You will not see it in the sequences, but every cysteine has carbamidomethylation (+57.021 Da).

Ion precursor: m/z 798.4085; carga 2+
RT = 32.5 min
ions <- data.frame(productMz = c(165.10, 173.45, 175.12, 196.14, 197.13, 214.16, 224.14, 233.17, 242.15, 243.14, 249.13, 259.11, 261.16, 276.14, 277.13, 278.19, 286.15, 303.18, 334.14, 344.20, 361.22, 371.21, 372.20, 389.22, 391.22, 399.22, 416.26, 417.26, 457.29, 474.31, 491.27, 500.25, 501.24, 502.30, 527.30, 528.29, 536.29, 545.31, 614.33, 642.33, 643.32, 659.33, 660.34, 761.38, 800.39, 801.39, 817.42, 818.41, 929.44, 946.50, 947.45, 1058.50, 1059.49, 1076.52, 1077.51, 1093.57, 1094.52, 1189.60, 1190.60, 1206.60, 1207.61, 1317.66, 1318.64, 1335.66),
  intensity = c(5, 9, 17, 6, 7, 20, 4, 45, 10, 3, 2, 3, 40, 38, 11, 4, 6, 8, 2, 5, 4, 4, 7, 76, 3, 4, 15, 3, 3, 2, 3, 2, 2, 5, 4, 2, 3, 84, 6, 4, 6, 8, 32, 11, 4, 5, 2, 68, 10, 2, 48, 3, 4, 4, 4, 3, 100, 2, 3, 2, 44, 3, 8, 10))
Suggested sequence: IFQIFEGTN[Deamidated]EIQR
Est. probability: 0.99
Modified residues: deamidation on N9; Formula: C72H110N18O23; Monoisotopic mass: 1594.7991 Da; Matched intensity: 87%; Backbone bonds with an ion: 11 of 12; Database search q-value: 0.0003; Species: Fusobacterium nucleatum; Measured neutral mass: 1594.802 Da; Residues whose order the peaks leave open: I1-F2
Assignments: {"175.12": "y1", "303.18": "y2", "416.26": "y3", "545.31": "y4", "660.34": "y5", "761.38": "y6", "818.41": "y7", "947.45": "y8", "1094.52": "y9", "1207.61": "y10", "1335.66": "y11", "261.16": "b2", "389.22": "b3", "502.30": "b4", "286.15": "y2-NH3", "527.30": "y4-H2O", "528.29": "y4-NH3", "642.33": "y5-H2O", "643.32": "y5-NH3", "800.39": "y7-H2O", "929.44": "y8-H2O", "1189.60": "y10-H2O", "1317.66": "y11-H2O", "1318.64": "y11-NH3", "659.33": "y11-H2O++", "371.21": "b3-H2O", "372.20": "b3-NH3", "233.17": "a2", "361.22": "a3", "214.16": "internal QI-CO", "242.15": "internal QI", "276.14": "internal FQ", "334.14": "internal FEG", "536.29": "internal FQIF", "1190.60": "y10-H2O M+1"}

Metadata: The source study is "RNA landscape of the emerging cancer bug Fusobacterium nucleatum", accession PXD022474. Sample from Fusobacterium nucleatum subsp. nucleatum ATCC 23726. The sample: strain: ATCC 23726. The protease here was trypsin. Instrument: Orbitrap Fusion, HCD.